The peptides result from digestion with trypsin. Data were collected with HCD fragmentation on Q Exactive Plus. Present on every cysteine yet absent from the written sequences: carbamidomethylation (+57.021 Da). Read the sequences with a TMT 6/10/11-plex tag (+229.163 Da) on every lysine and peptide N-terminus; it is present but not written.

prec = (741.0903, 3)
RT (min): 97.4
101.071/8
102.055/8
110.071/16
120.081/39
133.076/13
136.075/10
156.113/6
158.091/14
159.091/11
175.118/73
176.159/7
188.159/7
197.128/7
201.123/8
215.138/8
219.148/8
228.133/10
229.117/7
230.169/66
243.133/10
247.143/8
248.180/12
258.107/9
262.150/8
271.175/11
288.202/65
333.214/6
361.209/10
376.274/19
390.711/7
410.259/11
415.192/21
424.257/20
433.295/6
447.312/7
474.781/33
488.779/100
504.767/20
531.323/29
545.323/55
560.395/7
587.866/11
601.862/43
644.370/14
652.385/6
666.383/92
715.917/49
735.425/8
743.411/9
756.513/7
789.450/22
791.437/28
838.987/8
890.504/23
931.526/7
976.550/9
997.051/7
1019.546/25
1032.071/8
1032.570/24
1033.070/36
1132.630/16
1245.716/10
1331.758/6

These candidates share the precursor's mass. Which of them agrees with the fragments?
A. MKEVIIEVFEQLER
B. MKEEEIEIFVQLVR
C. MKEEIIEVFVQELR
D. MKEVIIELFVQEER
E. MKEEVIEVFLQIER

Option C: MKEEIIEVFVQELR. b and y ions with a match: 4 for A, 6 for B, 19 for C, 3 for D and 7 for E.

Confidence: very high
Matched peaks: b4²⁺ at 488.779, b7²⁺ at 666.383, y1 at 175.118, intact tag at 230.169, y2 at 288.202, b5²⁺ at 545.323, b8²⁺ at 715.917, b6²⁺ at 601.862, imm(F) at 120.081, y6 at 791.437, y8 at 1019.546, y7 at 890.504, b9²⁺ at 789.450, b3²⁺ at 424.257, y9 at 1132.630, y5 at 644.370, y1-NH3 at 158.091, y2-NH3 at 271.175, y10 at 1245.716, EI internal at 243.133, VQ internal at 228.133, b1 at 361.209, QE internal at 258.107, b4 at 976.550, imm(Q) at 101.071, VF internal at 247.143, EV-CO internal at 201.123, imm(E) at 102.055, EI-CO internal at 215.138, VF-CO internal at 219.148, b10²⁺ at 838.987, EV internal at 229.117, a1 at 333.214, b7 at 1331.758